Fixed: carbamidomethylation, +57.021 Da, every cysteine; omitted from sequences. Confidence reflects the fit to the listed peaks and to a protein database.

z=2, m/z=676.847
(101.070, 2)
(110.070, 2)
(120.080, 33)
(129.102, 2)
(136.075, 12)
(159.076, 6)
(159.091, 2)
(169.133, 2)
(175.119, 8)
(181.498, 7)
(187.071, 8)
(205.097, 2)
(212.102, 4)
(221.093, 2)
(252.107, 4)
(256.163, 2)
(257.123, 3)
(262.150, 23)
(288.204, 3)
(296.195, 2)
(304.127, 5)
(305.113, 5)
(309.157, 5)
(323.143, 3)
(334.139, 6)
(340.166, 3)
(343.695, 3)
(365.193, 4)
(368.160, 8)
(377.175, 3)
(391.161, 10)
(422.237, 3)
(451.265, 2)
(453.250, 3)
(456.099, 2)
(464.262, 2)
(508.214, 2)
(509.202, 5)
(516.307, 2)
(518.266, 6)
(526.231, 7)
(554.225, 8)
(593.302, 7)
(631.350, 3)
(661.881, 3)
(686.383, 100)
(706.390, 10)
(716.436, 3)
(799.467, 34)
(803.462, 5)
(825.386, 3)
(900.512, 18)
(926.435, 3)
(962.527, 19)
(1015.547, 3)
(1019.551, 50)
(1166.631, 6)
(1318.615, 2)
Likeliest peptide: DAFGYLPVIDSR (near certain, 99%)
Chemical formula: C62H93N15O19
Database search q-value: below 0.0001
Source protein: aspartate--tRNA ligase (TGME49_202530, S8F9A0)
Observed mass: 1351.679 Da
Order taken from the database: D1-A2, P7-I9
Identified fragments: {"120.080": "immonium F", "136.075": "immonium Y", "159.076": "a2", "175.119": "y1", "187.071": "b2", "205.097": "internal FG", "221.093": "internal GY", "262.150": "y2", "334.139": "b3", "343.695": "y6 2+", "368.160": "internal FGY", "377.175": "y3", "391.161": "b4", "526.231": "a5", "554.225": "b5", "686.383": "y6", "799.467": "y7", "962.527": "y8", "1019.551": "y9"}

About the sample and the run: Taxon: Toxoplasma gondii ME49. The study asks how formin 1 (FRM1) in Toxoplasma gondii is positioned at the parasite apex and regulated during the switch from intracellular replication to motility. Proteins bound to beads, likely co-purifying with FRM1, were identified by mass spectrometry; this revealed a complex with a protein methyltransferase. Sample conditions: strain: ME49; extract: in-gel tryptic digest. Digestion was done with trypsin. The instrument in this experiment was Orbitrap Eclipse.